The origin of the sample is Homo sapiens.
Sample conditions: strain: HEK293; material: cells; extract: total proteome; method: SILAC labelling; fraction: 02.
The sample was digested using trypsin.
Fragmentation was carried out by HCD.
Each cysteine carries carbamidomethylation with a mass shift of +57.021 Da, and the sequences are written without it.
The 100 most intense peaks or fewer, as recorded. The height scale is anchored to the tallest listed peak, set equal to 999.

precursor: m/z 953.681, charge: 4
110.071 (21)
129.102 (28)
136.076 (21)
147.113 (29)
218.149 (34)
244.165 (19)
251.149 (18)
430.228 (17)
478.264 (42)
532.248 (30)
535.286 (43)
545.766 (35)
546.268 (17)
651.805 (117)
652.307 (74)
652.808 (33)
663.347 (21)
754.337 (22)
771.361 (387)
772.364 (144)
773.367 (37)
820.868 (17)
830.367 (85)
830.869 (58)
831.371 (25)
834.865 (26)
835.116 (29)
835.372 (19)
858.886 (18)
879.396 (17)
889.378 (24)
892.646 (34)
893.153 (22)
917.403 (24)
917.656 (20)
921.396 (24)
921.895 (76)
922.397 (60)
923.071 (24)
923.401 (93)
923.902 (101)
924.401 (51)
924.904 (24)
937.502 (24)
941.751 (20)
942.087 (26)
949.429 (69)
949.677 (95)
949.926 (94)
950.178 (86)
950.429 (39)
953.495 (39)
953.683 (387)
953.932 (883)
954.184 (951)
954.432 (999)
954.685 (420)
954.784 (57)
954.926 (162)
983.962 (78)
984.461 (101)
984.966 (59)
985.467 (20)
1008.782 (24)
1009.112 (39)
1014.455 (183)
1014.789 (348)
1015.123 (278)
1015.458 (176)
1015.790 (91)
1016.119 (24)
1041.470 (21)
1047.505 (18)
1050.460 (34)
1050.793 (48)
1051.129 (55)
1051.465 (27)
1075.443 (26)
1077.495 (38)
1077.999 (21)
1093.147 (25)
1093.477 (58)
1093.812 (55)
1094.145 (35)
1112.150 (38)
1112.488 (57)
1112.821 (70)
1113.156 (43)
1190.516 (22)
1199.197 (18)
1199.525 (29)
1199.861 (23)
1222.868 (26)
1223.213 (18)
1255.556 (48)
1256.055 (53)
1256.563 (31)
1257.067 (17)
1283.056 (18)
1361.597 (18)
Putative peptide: RQEEIDYRPDGGAGDADFHYRGQMGPTEQGPYAK (0.99)
Modified residues: none
Formula: C163H239N49O56S
Intensity explained: 81%
Protein's organism: Homo sapiens
Precursor neutral mass: 3810.695 Da
Order not fixed by the main ion series: R1-D6, Y7-R8, P9-D10, G11-D15, F18-M24, G25-E28, P31-Y32
Fragment annotation: imm(H) (110.07), y(1)-H2O (129.10), imm(Y) (136.08), y(1) (147.11), y(2) (218.15), y(4) (478.26), DYRP internal (532.25), y(5) (535.29), b(8)^2 (545.77), b(8)^2 isotope (546.27), b(10)^2 (651.81), b(10)^2 isotope (652.31), b(10)^2 2nd isotope (652.81), y(6) (663.35), b(6)-NH3 (754.34), b(6) (771.36), b(6) isotope (772.36), b(6) 2nd isotope (773.37), b(15)^2 (830.37), b(15)^2 isotope (830.87), b(15)^2 2nd isotope (831.37), b(7)-NH3 (917.40), b(17)^2 (923.40), b(17)^2 isotope (923.90), b(17)^2 2nd isotope (924.40), b(17)^2 3rd isotope (924.90), p-NH3^4 (949.43), p-NH3^4 isotope (949.68), p-NH3^4 2nd isotope (949.93), p-NH3^4 3rd isotope (950.18), p^4 (953.68), p^4 isotope (953.93), p^4 2nd isotope (954.18), p^4 3rd isotope (954.43), y(17)^2 (983.96), y(17)^2 isotope (984.46), y(17)^2 2nd isotope (984.97), y(17)^2 3rd isotope (985.47), y(28)^3 (1014.46), y(28)^3 isotope (1014.79), y(28)^3 2nd isotope (1015.12), y(28)^3 3rd isotope (1015.46), y(18)^2 (1041.47), y(10) (1047.51), b(28)^3 (1050.46), b(28)^3 isotope (1050.79), b(28)^3 2nd isotope (1051.13), b(28)^3 3rd isotope (1051.47), b(29)^3 (1093.15), b(29)^3 isotope (1093.48), b(29)^3 2nd isotope (1093.81), b(29)^3 3rd isotope (1094.15), b(30)^3 (1112.15), b(30)^3 isotope (1112.49), b(30)^3 2nd isotope (1112.82), b(30)^3 3rd isotope (1113.16), y(24)^2 (1255.56), y(24)^2 isotope (1256.06), y(24)^2 2nd isotope (1256.56), y(24)^2 3rd isotope (1257.07), y(26)^2 (1361.60)